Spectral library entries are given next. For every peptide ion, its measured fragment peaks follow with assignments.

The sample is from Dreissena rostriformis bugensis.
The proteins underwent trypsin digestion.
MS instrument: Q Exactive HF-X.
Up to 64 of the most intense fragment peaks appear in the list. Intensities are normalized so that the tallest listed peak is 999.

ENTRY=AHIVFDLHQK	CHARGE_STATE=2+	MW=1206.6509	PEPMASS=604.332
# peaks
• mz=418.230 int=999
• mz=209.104 int=808 b2
• mz=129.102 int=563 y1-18
• mz=110.072 int=394 H immonium
• mz=147.113 int=359 y1
• mz=120.081 int=309 F immonium
• mz=322.188 int=294 b3
• mz=175.119 int=204
• mz=136.075 int=190
• mz=157.134 int=178
• mz=886.483 int=169 y7
• mz=192.077 int=166
• mz=999.569 int=165 y8
• mz=130.086 int=164 y1-17
• mz=400.220 int=144
• mz=234.143 int=138
• mz=595.781 int=129
• mz=412.226 int=126 y3
• mz=101.071 int=123 Q immonium
• mz=595.281 int=114
• mz=713.247 int=112
• mz=181.107 int=101 a2
• mz=860.318 int=96
• mz=166.060 int=95
• mz=887.443 int=95
• mz=185.091 int=94
• mz=185.127 int=91
• mz=525.308 int=91 y4
• mz=210.024 int=90
• mz=218.148 int=90
• mz=258.144 int=87 y2-17
• mz=1000.551 int=86
• mz=483.220 int=86
• mz=284.167 int=86
• mz=787.404 int=86 y6
• mz=793.358 int=84
• mz=169.133 int=82
• mz=272.170 int=80
• mz=197.128 int=77
• mz=410.538 int=74
• mz=406.206 int=74
• mz=251.150 int=73
• mz=191.118 int=73
• mz=519.285 int=72
• mz=157.096 int=70
• mz=725.392 int=69
• mz=1022.469 int=69
• mz=104.053 int=68
• mz=630.303 int=68
• mz=223.154 int=67
• mz=288.138 int=67
• mz=214.897 int=67
• mz=429.189 int=65
• mz=586.276 int=64
• mz=752.349 int=64
• mz=266.124 int=64
• mz=136.086 int=64
• mz=522.252 int=63
• mz=275.171 int=62 y2
• mz=247.107 int=62
• mz=832.319 int=62
• mz=894.401 int=61
• mz=440.719 int=60
• mz=189.068 int=59
Match confidence: firm

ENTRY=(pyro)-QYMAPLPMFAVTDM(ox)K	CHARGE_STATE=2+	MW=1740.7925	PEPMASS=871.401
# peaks
• mz=406.142 int=999 b3
• mz=183.149 int=729 internal-PL-28
• mz=1055.488 int=599 y9
• mz=991.489 int=554 y9-64
• mz=120.081 int=487 F immonium
• mz=104.053 int=480 M immonium
• mz=477.179 int=466 b4
• mz=136.075 int=367 Y immonium
• mz=274.124 int=245
• mz=737.368 int=206
• mz=129.102 int=183 y1-18
• mz=824.398 int=179
• mz=249.160 int=174
• mz=762.348 int=171
• mz=277.155 int=164
• mz=211.144 int=164 internal-PL
• mz=447.207 int=154 internal-PMFA
• mz=1265.628 int=152 y11
• mz=437.185 int=150
• mz=1201.611 int=148
• mz=827.398 int=146 y7
• mz=258.109 int=145
• mz=216.098 int=145
• mz=294.148 int=135 y2
• mz=147.113 int=133 y1
• mz=201.124 int=132 internal-VT
• mz=376.171 int=130 internal-PMF
• mz=546.278 int=129
• mz=101.071 int=128 Q immonium
• mz=607.295 int=124
• mz=510.222 int=121 y4
• mz=1111.507 int=119
• mz=159.093 int=119
• mz=175.120 int=112
• mz=895.437 int=110
• mz=229.100 int=106 internal-PM
• mz=680.326 int=104 y6
• mz=410.615 int=104
• mz=763.382 int=98
• mz=996.480 int=95
• mz=809.408 int=93
• mz=102.055 int=93
• mz=378.147 int=92 a3
• mz=650.337 int=89
• mz=410.672 int=89
• mz=330.145 int=83
• mz=980.489 int=83
• mz=528.254 int=80 y9^2+
• mz=277.121 int=79 y2-17
• mz=446.220 int=79
• mz=212.103 int=79
• mz=329.183 int=77
• mz=169.098 int=77 internal-AP
• mz=920.453 int=74
• mz=1413.703 int=74
• mz=563.305 int=73
• mz=609.294 int=72 y5
• mz=545.296 int=72 y5-64
• mz=263.103 int=72
• mz=892.392 int=71
• mz=242.150 int=71
• mz=808.395 int=69
• mz=810.427 int=69
• mz=258.143 int=67
Match confidence: firm

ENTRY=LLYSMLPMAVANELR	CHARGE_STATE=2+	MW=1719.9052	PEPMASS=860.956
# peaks
• mz=1000.524 int=999 y9
• mz=1113.606 int=171 y10
• mz=136.076 int=154 Y immonium
• mz=199.180 int=129 a2
• mz=227.175 int=127 b2
• mz=120.081 int=117
• mz=1331.680 int=91 y12
• mz=427.240 int=77
• mz=364.132 int=77 internal-YSM-18
• mz=1244.655 int=75 y11
• mz=129.102 int=68
• mz=332.163 int=68 internal-SML
• mz=445.247 int=68
• mz=314.153 int=67 internal-SML-18
• mz=175.119 int=63 y1
• mz=210.024 int=54
• mz=1235.589 int=53
• mz=459.260 int=51 b4-18
• mz=536.271 int=47
• mz=608.313 int=45 b5
• mz=1348.675 int=44
• mz=701.388 int=44 y6
• mz=1074.486 int=43
• mz=590.300 int=43 b5-18
• mz=244.092 int=42 internal-NE
• mz=288.203 int=42 y2
• mz=1157.522 int=41
• mz=104.053 int=40 M immonium
• mz=215.139 int=39
• mz=1494.732 int=38 y13
• mz=1164.533 int=37
• mz=364.182 int=36
• mz=274.122 int=36
• mz=580.313 int=35 a5
• mz=343.160 int=35
• mz=159.091 int=34
• mz=327.201 int=34
• mz=185.164 int=33
• mz=903.470 int=33 y8
• mz=255.145 int=32
• mz=147.113 int=32
• mz=602.316 int=32
• mz=346.175 int=32
• mz=495.226 int=31 internal-LYSM
• mz=390.237 int=31 b3
• mz=1162.597 int=31
• mz=628.400 int=30
• mz=496.253 int=30
• mz=563.296 int=29
• mz=450.206 int=29
• mz=201.123 int=29
• mz=772.427 int=28 y7
• mz=183.149 int=28
• mz=130.086 int=28
• mz=843.425 int=28
• mz=265.191 int=28
• mz=650.314 int=26
• mz=983.494 int=26 y9-17
• mz=501.270 int=26
• mz=258.147 int=26
• mz=382.142 int=26 internal-YSM
• mz=110.071 int=26
• mz=531.287 int=26 y4
• mz=467.232 int=26
Match confidence: firm

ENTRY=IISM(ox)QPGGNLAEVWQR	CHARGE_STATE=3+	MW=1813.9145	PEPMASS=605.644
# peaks
• mz=643.331 int=999
• mz=136.076 int=845
• mz=120.081 int=832
• mz=249.160 int=796
• mz=933.505 int=742
• mz=467.255 int=690
• mz=689.383 int=613
• mz=217.134 int=496
• mz=245.129 int=486 y3^2+
• mz=836.450 int=476
• mz=717.367 int=420 y5
• mz=788.406 int=412 y6
• mz=590.313 int=376
• mz=129.102 int=343
• mz=175.119 int=310 y1
• mz=147.113 int=290
• mz=489.257 int=276 y3
• mz=790.396 int=263
• mz=731.435 int=262
• mz=588.329 int=247 y4
• mz=110.071 int=236
• mz=101.071 int=225 Q immonium
• mz=461.271 int=217
• mz=143.118 int=213
• mz=274.066 int=207
• mz=258.109 int=187
• mz=351.203 int=187
• mz=589.308 int=182 b5
• mz=644.325 int=181
• mz=291.167 int=180
• mz=199.181 int=179 a2
• mz=159.092 int=169 W immonium
• mz=242.150 int=162
• mz=361.242 int=160
• mz=277.155 int=159
• mz=344.195 int=159
• mz=235.108 int=153
• mz=771.352 int=149
• mz=596.381 int=149
• mz=714.403 int=144
• mz=159.113 int=142
• mz=595.885 int=142
• mz=130.086 int=135
• mz=227.175 int=130 b2
• mz=652.345 int=129
• mz=259.094 int=128
• mz=326.145 int=126
• mz=455.215 int=126
• mz=187.144 int=125
• mz=260.197 int=124
• mz=421.136 int=120
• mz=914.436 int=120 b9
• mz=173.128 int=118
• mz=102.055 int=117 E immonium
• mz=1023.532 int=116
• mz=621.299 int=115
• mz=208.109 int=114
• mz=603.370 int=112
• mz=530.260 int=110 y14^3+
• mz=664.330 int=106
• mz=201.123 int=105
• mz=777.406 int=103
• mz=322.170 int=101
• mz=159.040 int=100
Match confidence: firm